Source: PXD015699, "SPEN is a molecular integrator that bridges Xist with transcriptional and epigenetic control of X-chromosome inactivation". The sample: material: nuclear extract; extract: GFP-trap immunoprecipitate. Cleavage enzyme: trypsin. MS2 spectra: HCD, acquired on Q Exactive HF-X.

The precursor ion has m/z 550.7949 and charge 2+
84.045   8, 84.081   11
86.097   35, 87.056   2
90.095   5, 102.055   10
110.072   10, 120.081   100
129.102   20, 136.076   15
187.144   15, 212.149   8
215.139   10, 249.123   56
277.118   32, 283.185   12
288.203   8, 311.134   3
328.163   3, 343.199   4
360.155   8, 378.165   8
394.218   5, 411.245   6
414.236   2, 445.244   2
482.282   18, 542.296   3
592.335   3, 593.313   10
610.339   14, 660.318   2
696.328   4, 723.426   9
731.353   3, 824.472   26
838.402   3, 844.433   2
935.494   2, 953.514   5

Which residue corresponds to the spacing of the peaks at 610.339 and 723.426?
Subtraction gives 113.087, which matches the residue mass of leucine or isoleucine (L/I) (113.084).

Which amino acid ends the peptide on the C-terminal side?
Lysine, written K.

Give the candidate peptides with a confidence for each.
FETLQAQAGK[Label:13C(6)15N(2)] [0.99]

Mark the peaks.
84.045 is imm. E-H2O, 86.097 is imm. L/I, 102.055 is imm. E, 120.081 is imm. F, 187.144 is int TL-CO, 212.149 is y2, 215.139 is int TL, 249.123 is a2, 277.118 is b2, 283.185 is y3, 328.163 is int QAQ, 343.199 is int TLQ, 360.155 is b3-H2O, 378.165 is b3, 394.218 is y4-NH3, 411.245 is y4, 414.236 is int TLQA, 482.282 is y5, 593.313 is y6-NH3, 610.339 is y6, 723.426 is y7, 824.472 is y8, 953.514 is y9

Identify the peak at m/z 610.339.
That's y6 at m/z 610.339, in other words the last 6 residues (QAQAGK), charge 1+.

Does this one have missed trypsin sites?
No missed cleavages.

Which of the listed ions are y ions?
y2, y3, y4, y5, y6, y7, y8 and y9.

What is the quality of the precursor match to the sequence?
Calc. m/z 550.7949, error -0.1 ppm.